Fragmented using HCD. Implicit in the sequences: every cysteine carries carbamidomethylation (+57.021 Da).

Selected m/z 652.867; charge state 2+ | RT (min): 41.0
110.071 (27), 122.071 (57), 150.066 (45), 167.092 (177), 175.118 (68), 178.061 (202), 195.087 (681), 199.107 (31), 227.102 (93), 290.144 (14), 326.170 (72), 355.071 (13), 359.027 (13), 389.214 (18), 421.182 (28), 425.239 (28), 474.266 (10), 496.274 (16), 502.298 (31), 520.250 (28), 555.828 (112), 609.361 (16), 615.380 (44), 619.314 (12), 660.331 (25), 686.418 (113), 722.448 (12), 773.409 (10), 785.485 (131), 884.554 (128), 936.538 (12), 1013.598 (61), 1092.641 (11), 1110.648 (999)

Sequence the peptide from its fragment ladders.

At charge 2+, a precursor m/z of 652.867 gives a neutral mass of 1303.719 Da.

Start at 19.018 (water plus a proton) and follow the y series from the C-terminus:
y1 175.118: +156.100 = R
y2 290.144: +115.026 = D
y3 389.214: +99.070 = V
y4 502.298: +113.084 = L/I
y5 615.380: +113.082 = L/I
y6 686.418: +71.038 = A
y7 785.485: +99.067 = V
y8 884.554: +99.069 = V
y9 1013.598: +129.044 = E
y10 1110.648: +97.050 = P
Spacing between the final y ion and MH+: 194.08 = a gap that may be G + H (this step gives no order)

b ladder (N-terminus first), start = proton (1.007):
b2 195.087: +194.080 = a gap that may be G + H (this step gives no order)
b4 421.182: +226.095 = a gap that may be E + P (this step gives no order)
b5 520.250: +99.068 = V
b6 619.314: +99.064 = V

Partial sequence: [gap 194.080]PEVVALLVDR. Mass does not tell L from I, so L stands for either.

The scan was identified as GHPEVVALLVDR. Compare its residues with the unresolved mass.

Gap 194.080 -> GH (194.080)
Total: 1303.725 Da calculated, 1303.719 Da from the precursor.

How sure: near certain
Annotated peaks: y1 = 175.118, y2 = 290.144, y3 = 389.214, y4 = 502.298, y5 = 615.380, y6 = 686.418, y7 = 785.485, y8 = 884.554, y9 = 1013.598, y10 = 1110.648, y10²⁺ = 555.828, b2 = 195.087, b4 = 421.182, b5 = 520.250, b6 = 619.314, y10-H2O = 1092.641, a2 = 167.092, int PE-CO = 199.107, int PE = 227.102, int PEV = 326.170, int PEVV = 425.239, int PEVVA = 496.274, int PEVVAL = 609.361, imm(H) = 110.071